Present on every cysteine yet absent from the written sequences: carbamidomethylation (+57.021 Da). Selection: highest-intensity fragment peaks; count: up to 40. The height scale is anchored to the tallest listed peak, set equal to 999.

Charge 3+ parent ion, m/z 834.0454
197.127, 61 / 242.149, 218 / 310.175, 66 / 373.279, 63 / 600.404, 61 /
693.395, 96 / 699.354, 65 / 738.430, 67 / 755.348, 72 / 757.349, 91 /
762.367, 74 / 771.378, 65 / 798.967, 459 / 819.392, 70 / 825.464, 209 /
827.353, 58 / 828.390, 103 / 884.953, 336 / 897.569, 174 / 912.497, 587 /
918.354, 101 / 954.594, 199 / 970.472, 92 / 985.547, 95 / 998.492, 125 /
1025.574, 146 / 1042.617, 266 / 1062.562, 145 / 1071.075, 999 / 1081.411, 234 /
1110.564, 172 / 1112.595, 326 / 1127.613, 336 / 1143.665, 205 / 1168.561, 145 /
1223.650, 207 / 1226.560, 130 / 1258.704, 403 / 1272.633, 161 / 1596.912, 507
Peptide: AAGITDNDCYFCSLSSTTLIYK
Match probability: 0.90
Mods: only the fixed ones; Elemental formula: C108H166N26O38S2; Error: -6.2 ppm; Explained intensity: 26%; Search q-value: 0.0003; Neutral mass: 2499.114 Da
Peak identities: internal AGI 242.149, y2 310.175, y6 738.430, y7 825.464, y8 912.497, b9 918.354, y9 1025.574, b10 1081.411, y10 1112.595, y11 1272.633

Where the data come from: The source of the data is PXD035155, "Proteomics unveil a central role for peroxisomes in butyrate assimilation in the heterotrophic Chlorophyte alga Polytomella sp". Origin (species): Polytomella sp. SAG 198.80. Recorded for this sample: strain: SAG 198.80; material: cells; medium: HAP medium with acetate (1 gC/L); time: exponential growth phase. Proteins were subjected to digestion with trypsin. Data were collected on Q Exactive HF.